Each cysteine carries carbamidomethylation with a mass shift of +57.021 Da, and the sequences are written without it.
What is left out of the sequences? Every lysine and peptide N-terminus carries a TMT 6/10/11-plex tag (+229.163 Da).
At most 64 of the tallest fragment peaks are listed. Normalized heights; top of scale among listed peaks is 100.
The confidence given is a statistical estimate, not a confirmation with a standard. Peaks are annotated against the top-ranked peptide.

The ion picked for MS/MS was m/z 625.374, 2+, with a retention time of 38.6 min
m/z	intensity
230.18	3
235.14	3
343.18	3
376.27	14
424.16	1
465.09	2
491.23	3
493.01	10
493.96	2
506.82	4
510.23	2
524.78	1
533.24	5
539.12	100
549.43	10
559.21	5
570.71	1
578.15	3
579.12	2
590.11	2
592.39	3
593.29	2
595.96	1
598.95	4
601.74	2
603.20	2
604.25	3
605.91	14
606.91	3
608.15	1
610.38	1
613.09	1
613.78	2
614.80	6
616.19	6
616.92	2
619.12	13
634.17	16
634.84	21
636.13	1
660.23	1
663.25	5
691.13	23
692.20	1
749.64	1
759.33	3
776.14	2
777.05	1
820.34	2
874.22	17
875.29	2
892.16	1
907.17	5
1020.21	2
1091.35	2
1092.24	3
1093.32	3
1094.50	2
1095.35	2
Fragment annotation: 376.27 = y1 +K, 491.23 = y2 +D, 590.11 = y3 +V, 691.13 = y4 +T, 343.18 = b1 +L, 559.21 = b3 +SE, 759.33 = b5 +TV, 874.22 = b6 +D, 692.20 = y4 M+1, 875.29 = b6 M+1
ID: LSETVDK - confident, 99%
Modified residues: only the fixed ones
Monoisotopic mass: 1248.7331 Da
Explained intensity: 21%
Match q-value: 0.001
Protein match: Liprin-alpha-3 (Ppfia3, P60469)
Organism: Mus musculus
Residues the ladder does not order: S2-E3

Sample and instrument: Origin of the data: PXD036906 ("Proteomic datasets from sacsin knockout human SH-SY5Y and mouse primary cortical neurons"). Source organism: Mus musculus. Digested with trypsin. How were the ions fragmented? By CID. Fragment m/z values are accurate only to about 0.5.